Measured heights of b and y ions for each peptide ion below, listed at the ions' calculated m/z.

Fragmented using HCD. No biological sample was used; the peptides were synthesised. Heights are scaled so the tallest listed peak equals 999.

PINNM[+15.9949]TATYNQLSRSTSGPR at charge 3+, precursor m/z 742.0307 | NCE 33
#1 819.913 | 999 = y15(2+)
#2 1007.474 | 967 = y18(2+)
#3 769.390 | 777 = y14(2+)
#4 733.871 | 571 = y13(2+)
#5 211.144 | 396 = b2
#6 325.187 | 301 = b3
#7 950.453 | 301 = y17(2+)
#8 683.347 | 270 = y12(2+)
#9 976.960 | 206 = b18(2+)
#10 893.431 | 190 = y16(2+)
#11 439.230 | 127 = b4
#12 601.815 | 127 = y11(2+)
#13 810.894 | 127 = b14(2+)
#14 604.305 | 79 = y6
#15 1064.016 | 79 = y19(2+)
#16 544.794 | 63 = y10(2+)
#17 175.119 | 32 = y1
#18 480.765 | 32 = y9(2+)
#19 586.265 | 32 = b5

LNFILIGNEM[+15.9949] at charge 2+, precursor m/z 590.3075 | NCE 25
#1 466.160 | 999 = y4
#2 601.371 | 460 = b5
#3 375.203 | 430 = b3
#4 488.287 | 400 = b4
#5 579.244 | 320 = y5
#6 295.096 | 300 = y2
#7 166.053 | 280 = y1
#8 692.328 | 260 = y6
#9 952.481 | 190 = y8
#10 228.134 | 180 = b2
#11 714.455 | 160 = b6

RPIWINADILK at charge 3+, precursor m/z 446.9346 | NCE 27
#1 553.325 | 999 = b4
#2 673.388 | 679 = y6
#3 367.245 | 360 = b3
#4 559.345 | 180 = y5
#5 254.161 | 170 = b2
#6 147.113 | 160 = y1
#7 260.197 | 160 = y2
#8 666.409 | 130 = b5
#9 786.472 | 120 = y7
#10 488.308 | 110 = y4
#11 277.166 | 100 = b4(2+)
#12 373.281 | 70 = y3
#13 187.144 | 30 = y3(2+)
#14 780.452 | 30 = b6
#15 393.740 | 20 = y7(2+)
#16 972.551 | 20 = y8
#17 540.303 | 10 = b9(2+)
#18 966.516 | 10 = b8

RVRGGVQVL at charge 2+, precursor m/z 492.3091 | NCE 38
#1 377.228 | 999 = b7(2+)
#2 132.102 | 240 = y1
#3 231.170 | 170 = y2
#4 625.389 | 170 = b6
#5 313.198 | 160 = b6(2+)
#6 753.448 | 160 = b7
#7 426.762 | 150 = b8(2+)
#8 263.664 | 70 = b5(2+)
#9 827.510 | 70 = y8
#10 412.278 | 40 = b3
#11 728.441 | 40 = y7
#12 235.153 | 30 = b4(2+)
#13 469.299 | 30 = b4
#14 256.177 | 20 = b2
#15 526.321 | 20 = b5

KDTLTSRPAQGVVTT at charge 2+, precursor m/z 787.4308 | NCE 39
#1 578.309 | 999 = b11(2+)
#2 221.113 | 924 = y2
#3 244.129 | 924 = b2
#4 1155.612 | 622 = b11
#5 120.066 | 453 = y1
#6 627.844 | 434 = b12(2+)
#7 1098.590 | 434 = b10
#8 1116.601 | 434 = y11
#9 345.177 | 415 = b3
#10 1254.680 | 358 = b12
#11 802.442 | 321 = b7
#12 1330.733 | 283 = y13
#13 1015.553 | 264 = y10
#14 559.309 | 245 = b5
#15 1445.759 | 226 = y14
#16 549.799 | 207 = b10(2+)
#17 458.261 | 189 = b4
#18 1229.685 | 189 = y12
#19 970.532 | 151 = b9
#20 401.725 | 113 = b7(2+)
#21 646.341 | 75 = b6
#22 677.378 | 75 = b13(2+)
#23 772.420 | 75 = y8
#24 928.521 | 75 = y9
#25 1353.749 | 75 = b13
#26 485.769 | 57 = b9(2+)
#27 320.182 | 38 = y3
#28 450.251 | 38 = b8(2+)

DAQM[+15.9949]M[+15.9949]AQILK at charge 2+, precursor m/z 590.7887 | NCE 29
#1 147.113 | 999 = y1
#2 260.197 | 959 = y2
#3 497.757 | 919 = y8(2+)
#4 866.447 | 909 = y7
#5 719.412 | 589 = y6
#6 373.281 | 519 = y3
#7 572.377 | 490 = y5
#8 187.071 | 460 = b2
#9 315.130 | 360 = b3
#10 501.340 | 320 = y4
#11 462.165 | 250 = b4
#12 921.380 | 180 = b8
#13 433.727 | 170 = y7(2+)
#14 533.275 | 160 = y9(2+)
#15 994.506 | 160 = y8
#16 808.296 | 150 = b7
#17 609.201 | 110 = b5
#18 680.238 | 110 = b6
#19 1034.464 | 50 = b9
#20 360.210 | 20 = y6(2+)

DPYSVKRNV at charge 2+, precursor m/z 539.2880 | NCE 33
#1 481.775 | 999 = y8(2+)
#2 702.426 | 799 = y6
#3 865.489 | 410 = y7
#4 516.325 | 210 = y4
#5 615.394 | 210 = y5
#6 433.248 | 200 = y7(2+)
#7 213.087 | 180 = b2
#8 388.230 | 90 = y3
#9 351.716 | 70 = y6(2+)
#10 376.150 | 70 = b3
#11 423.727 | 50 = b7(2+)
#12 463.182 | 40 = b4
#13 480.749 | 30 = b8(2+)

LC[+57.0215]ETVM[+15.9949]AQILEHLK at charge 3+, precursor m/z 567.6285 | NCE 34
#1 639.382 | 999 = y5
#2 752.466 | 829 = y6
#3 951.562 | 729 = y8
#4 397.256 | 619 = y3
#5 274.122 | 559 = b2
#6 526.298 | 509 = y4
#7 603.281 | 410 = b5
#8 147.113 | 400 = y1
#9 880.525 | 290 = y7
#10 1098.598 | 290 = y9
#11 260.197 | 240 = y2
#12 504.212 | 200 = b4
#13 549.802 | 160 = y9(2+)
#14 750.316 | 140 = b6
#15 403.165 | 110 = b3
#16 599.337 | 100 = y10(2+)
#17 1298.714 | 90 = y11
#18 714.382 | 80 = y12(2+)
#19 320.195 | 70 = y5(2+)
#20 794.397 | 50 = y13(2+)
#21 649.860 | 40 = y11(2+)
#22 949.412 | 40 = b8
#23 1197.666 | 40 = y10

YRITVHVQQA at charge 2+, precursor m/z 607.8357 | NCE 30
#1 499.283 | 999 = b8(2+)
#2 385.719 | 619 = b6(2+)
#3 563.312 | 619 = b9(2+)
#4 869.499 | 589 = b7
#5 770.431 | 490 = b6
#6 435.253 | 340 = b7(2+)
#7 633.372 | 250 = b5
#8 997.558 | 240 = b8
#9 218.114 | 230 = y2
#10 346.172 | 180 = y3
#11 582.299 | 120 = y5
#12 445.241 | 50 = y4
#13 895.500 | 30 = y8
#14 320.172 | 20 = b2

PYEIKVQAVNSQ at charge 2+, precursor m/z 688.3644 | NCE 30
#1 147.076 | 999 = y1
#2 234.108 | 949 = y2
#3 390.166 | 829 = b3
#4 261.123 | 589 = b2
#5 1028.578 | 410 = b9
#6 348.151 | 360 = y3
#7 503.250 | 360 = b4
#8 1115.605 | 290 = y10
#9 730.413 | 270 = b6
#10 929.509 | 270 = b8
#11 858.472 | 250 = b7
#12 631.345 | 200 = b5
#13 873.479 | 190 = y8
#14 1142.620 | 180 = b10
#15 986.563 | 150 = y9
#16 571.814 | 140 = b10(2+)
#17 615.330 | 140 = b11(2+)
#18 514.792 | 120 = b9(2+)
#19 518.257 | 110 = y5
#20 465.258 | 100 = b8(2+)
#21 1278.669 | 100 = y11
#22 646.315 | 80 = y6
#23 447.220 | 60 = y4
#24 745.384 | 50 = y7
#25 558.306 | 20 = y10(2+)

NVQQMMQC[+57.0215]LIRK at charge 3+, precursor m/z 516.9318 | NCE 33
#1 689.413 | 999 = y5
#2 668.338 | 956 = y10(2+)
#3 817.471 | 869 = y6
#4 948.512 | 869 = y7
#5 214.119 | 739 = b2
#6 540.280 | 739 = y8(2+)
#7 604.309 | 739 = y9(2+)
#8 303.214 | 695 = y2
#9 1079.552 | 695 = y8
#10 474.760 | 521 = y7(2+)
#11 416.298 | 478 = y3
#12 529.382 | 391 = y4
#13 147.113 | 217 = y1
#14 342.177 | 174 = b3
#15 409.239 | 174 = y6(2+)
#16 717.873 | 174 = y11(2+)
#17 345.210 | 130 = y5(2+)
#18 601.276 | 130 = b5
#19 470.236 | 87 = b4
#20 1207.611 | 87 = y9

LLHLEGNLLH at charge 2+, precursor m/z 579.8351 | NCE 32
#1 156.077 | 999 = y1
#2 466.751 | 430 = y8(2+)
#3 364.234 | 300 = b3
#4 777.425 | 260 = b7
#5 890.509 | 210 = b8
#6 795.436 | 200 = y7
#7 682.352 | 160 = y6
#8 269.161 | 150 = y2
#9 553.309 | 80 = y5
#10 932.495 | 80 = y8
#11 477.318 | 50 = b4
#12 523.293 | 50 = y9(2+)
#13 1003.594 | 50 = b9

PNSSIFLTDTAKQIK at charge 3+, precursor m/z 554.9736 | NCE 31
#1 904.510 | 999 = y8
#2 212.103 | 709 = b2
#3 803.462 | 639 = y7
#4 147.113 | 609 = y1
#5 646.320 | 579 = b6
#6 783.430 | 549 = y14(2+)
#7 726.409 | 519 = y13(2+)
#8 582.835 | 480 = y10(2+)
#9 452.759 | 470 = y8(2+)
#10 499.251 | 410 = b5
#11 688.435 | 410 = y6
#12 299.135 | 370 = b3
#13 759.404 | 360 = b7
#14 1017.594 | 330 = y9
#15 509.301 | 310 = y9(2+)
#16 587.388 | 280 = y5
#17 344.721 | 270 = y6(2+)
#18 516.350 | 270 = y4
#19 1164.662 | 270 = y10
#20 260.197 | 240 = y2
#21 639.377 | 240 = y11(2+)
#22 682.893 | 200 = y12(2+)
#23 388.255 | 180 = y3
#24 386.167 | 160 = b4
#25 758.904 | 110 = b14(2+)
#26 702.362 | 90 = b13(2+)
#27 1277.746 | 30 = y11

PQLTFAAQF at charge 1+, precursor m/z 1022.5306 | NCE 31
#1 226.119 | 999 = b2
#2 339.203 | 719 = b3
#3 440.250 | 270 = b4
#4 658.356 | 220 = b6
#5 587.319 | 180 = b5
#6 729.393 | 150 = b7
#7 857.452 | 90 = b8
#8 294.145 | 80 = y2